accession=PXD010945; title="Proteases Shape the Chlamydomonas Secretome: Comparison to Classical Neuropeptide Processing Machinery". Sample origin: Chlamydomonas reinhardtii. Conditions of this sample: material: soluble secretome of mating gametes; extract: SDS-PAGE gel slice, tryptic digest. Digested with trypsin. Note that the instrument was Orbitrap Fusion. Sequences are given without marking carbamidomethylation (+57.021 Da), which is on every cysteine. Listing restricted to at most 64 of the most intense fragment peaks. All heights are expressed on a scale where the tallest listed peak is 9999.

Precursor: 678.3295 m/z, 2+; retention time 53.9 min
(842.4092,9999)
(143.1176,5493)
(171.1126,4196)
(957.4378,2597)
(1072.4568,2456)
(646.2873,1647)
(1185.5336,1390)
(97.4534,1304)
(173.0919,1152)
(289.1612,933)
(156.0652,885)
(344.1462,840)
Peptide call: AVLDDPVNQDNR (confidence 0.99)
Modified residues: none
Chemical formula: C55H90N18O22
Monoisotopic mass: 1354.6477 Da
Mass error: -2.4 ppm
Share of listed intensity explained: 90%
Backbone bonds with an ion: 6 of 11
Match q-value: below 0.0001
From protein: RRM domain-containing protein (CHLRE_03g162750v5, A0A2K3DWJ2)
Position in protein: 34-45
Taxon: Chlamydomonas reinhardtii
Measured neutral mass: 1354.644 Da
Residues whose order the peaks leave open: A1-V2, P6-V7, N8-D10, N11-R12
Fragment ions: 143.1176 [a2], 171.1126 [b2], 289.1612 [y2], 344.1462 [int LDD], 646.2873 [y5], 842.4092 [y7], 957.4378 [y8], 1072.4568 [y9], 1185.5336 [y10]